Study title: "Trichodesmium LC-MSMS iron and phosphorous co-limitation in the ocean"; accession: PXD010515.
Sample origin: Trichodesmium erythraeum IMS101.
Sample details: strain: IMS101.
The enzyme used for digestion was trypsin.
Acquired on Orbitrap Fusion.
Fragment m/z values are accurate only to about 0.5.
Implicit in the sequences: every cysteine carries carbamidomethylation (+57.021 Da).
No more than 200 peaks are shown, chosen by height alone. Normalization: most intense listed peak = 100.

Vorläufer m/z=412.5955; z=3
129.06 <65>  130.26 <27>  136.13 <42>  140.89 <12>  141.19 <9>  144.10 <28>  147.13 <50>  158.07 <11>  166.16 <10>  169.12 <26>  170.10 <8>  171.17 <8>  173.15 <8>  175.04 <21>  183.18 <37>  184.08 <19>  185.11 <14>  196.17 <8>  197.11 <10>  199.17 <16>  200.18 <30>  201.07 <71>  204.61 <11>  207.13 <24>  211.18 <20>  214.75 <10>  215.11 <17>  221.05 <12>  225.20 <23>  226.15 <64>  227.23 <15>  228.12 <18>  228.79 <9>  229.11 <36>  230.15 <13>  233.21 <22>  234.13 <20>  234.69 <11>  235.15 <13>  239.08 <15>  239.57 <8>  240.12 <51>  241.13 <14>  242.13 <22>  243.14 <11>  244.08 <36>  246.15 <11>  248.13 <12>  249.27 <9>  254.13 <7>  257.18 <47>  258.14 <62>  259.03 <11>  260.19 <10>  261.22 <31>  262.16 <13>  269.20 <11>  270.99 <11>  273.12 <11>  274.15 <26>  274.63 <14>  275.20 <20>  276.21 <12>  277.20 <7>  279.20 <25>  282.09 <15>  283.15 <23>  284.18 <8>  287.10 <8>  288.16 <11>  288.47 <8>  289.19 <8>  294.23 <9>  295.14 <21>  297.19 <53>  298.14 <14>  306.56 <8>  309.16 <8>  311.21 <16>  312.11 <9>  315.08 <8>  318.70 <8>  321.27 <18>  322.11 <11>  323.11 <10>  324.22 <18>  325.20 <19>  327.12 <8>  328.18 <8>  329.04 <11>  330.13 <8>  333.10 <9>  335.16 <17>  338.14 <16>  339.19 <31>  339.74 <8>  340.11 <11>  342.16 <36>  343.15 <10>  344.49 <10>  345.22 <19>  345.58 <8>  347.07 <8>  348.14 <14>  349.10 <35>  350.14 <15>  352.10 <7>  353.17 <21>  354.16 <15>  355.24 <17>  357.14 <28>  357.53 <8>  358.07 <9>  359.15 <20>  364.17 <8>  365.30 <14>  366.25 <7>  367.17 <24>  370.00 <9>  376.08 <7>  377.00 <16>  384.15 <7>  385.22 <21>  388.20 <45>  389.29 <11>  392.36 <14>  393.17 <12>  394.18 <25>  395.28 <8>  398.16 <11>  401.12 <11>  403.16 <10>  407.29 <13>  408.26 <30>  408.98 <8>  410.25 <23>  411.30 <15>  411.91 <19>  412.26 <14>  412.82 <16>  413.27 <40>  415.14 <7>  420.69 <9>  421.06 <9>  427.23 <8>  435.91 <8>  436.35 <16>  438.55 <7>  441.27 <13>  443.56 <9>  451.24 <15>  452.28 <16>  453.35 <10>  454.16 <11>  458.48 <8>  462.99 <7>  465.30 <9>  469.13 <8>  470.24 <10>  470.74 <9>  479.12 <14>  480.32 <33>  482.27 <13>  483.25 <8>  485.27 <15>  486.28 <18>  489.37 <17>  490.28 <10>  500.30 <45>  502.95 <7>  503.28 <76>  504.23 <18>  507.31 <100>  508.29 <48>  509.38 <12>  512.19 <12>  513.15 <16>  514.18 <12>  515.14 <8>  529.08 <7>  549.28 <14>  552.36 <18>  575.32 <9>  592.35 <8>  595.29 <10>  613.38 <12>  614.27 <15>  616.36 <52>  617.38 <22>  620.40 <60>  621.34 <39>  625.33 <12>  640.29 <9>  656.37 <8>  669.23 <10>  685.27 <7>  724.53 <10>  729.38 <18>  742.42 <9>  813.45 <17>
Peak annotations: 147.13 (y(1) +K), 275.20 (y(2) +Q), 388.20 (y(3) +I), 503.28 (y(4) +D), 616.36 (y(5) +I), 729.38 (y(6) +I), 169.12 (b(2) +AP), 297.19 (b(3) +K), 507.31 (b(5) +PI), 254.13 (b(5)(2+)), 620.40 (b(6) +I), 129.06 (y(1)-18), 257.18 (y(2)-18), 269.20 (a(3)), 389.29 (y(3) isotope), 504.23 (y(4) isotope), 617.38 (y(5) isotope)
Interpretation: APKPIIIDIQK
Posterior probability: 0.99
PTMs: none
Calculated monoisotopic mass: 1234.7649 Da
Precursor error: -0.2 ppm
Explained intensity: 19%
Cleavages seen: 8 of 10
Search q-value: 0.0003
Source protein: Anion-transporting ATPase (Tery_0875, Q117P6)
Residues: 294-304
Neutral mass: 1234.765 Da
Stretches of unproven order: A1-P2, P4-I5